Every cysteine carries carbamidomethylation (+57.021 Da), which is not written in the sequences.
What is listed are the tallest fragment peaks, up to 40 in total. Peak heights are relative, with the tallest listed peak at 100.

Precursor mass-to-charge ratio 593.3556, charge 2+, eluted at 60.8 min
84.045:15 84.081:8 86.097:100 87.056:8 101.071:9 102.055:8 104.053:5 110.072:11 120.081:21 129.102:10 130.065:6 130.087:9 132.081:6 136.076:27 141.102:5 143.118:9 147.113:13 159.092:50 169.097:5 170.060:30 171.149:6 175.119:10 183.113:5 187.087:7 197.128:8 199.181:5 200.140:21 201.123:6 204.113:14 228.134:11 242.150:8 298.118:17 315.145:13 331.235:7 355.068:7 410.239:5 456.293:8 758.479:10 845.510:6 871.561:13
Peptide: WQIGGITVLAK (90%)
Calculated monoisotopic mass: 1184.6917 Da
Explained intensity: 59%
Cleavages seen: 4 of 10
Observed mass: 1184.697 Da
Order not shown by the fragments: W1-Q2, G4-V8, L9-A10
Assigned peaks: 84.045 imm Q-NH3; 84.081 imm K-NH3; 86.097 imm L/I; 101.071 imm Q; 129.102 y1-H2O; 130.087 y1-NH3; 147.113 y1; 159.092 imm W; 200.140 y2-H2O; 201.123 y2-NH3; 228.134 internal-IGG; 242.150 internal-QI; 298.118 b2-NH3; 315.145 b2; 331.235 y3; 758.479 y8; 871.561 y9

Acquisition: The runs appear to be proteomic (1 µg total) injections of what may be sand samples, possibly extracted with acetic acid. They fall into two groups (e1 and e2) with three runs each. Proteins were proteolysed with trypsin. The data were collected using HCD fragmentation.